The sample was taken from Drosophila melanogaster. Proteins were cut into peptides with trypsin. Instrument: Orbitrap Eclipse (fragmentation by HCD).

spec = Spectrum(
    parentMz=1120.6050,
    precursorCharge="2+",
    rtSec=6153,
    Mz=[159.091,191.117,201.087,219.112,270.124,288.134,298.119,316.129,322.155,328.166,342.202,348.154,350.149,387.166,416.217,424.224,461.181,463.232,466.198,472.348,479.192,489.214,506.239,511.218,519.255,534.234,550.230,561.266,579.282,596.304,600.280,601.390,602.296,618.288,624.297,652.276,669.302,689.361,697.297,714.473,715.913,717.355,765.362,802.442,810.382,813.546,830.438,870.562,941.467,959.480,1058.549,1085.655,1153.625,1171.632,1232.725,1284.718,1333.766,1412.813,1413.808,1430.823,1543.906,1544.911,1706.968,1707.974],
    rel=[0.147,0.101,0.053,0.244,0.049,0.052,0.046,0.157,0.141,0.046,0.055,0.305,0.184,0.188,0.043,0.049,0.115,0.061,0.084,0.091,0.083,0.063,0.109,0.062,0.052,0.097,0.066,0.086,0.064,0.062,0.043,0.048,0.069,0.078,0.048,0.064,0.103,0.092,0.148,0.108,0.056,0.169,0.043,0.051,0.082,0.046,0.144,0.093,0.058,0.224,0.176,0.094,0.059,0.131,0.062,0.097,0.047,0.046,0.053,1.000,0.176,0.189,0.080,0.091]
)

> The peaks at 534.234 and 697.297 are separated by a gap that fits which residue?
Spacing 163.063 -> tyrosine (Y), residue mass 163.063.

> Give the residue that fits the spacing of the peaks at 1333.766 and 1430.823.
Gap 97.057: proline (P), residue mass 97.053.

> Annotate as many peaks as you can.
mz,ion
472.35,y_4
601.39,y_5
714.47,y_6
813.55,y_7
870.56,y_8
1085.66,y_10
1232.73,y_11
1333.77,y_12
1430.82,y_13
715.91,y_13 2+
1543.91,y_14
1706.97,y_15
219.11,b_2
348.15,b_3
534.23,b_4
697.30,b_5
810.38,b_6
1412.81,y_13-H2O
1413.81,y_13-NH3
191.12,a_2
506.24,a_4
669.30,a_5
201.09,internal AE
288.13,internal EW-CO
298.12,internal EW-H2O
316.13,internal EW
322.16,internal WY-CO
342.20,internal VLE
350.15,internal WY
387.17,internal AEW
461.18,internal EWY-H2O
463.23,internal WYL
479.19,internal EWY
550.23,internal AEWY
561.27,internal PTFSQ
618.29,internal PTFSQG
159.09,imm. W
1544.91,y_14 isotope
1707.97,y_15 isotope

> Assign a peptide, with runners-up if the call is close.
FAEWYLPTFSQGVLEVLLK - 99%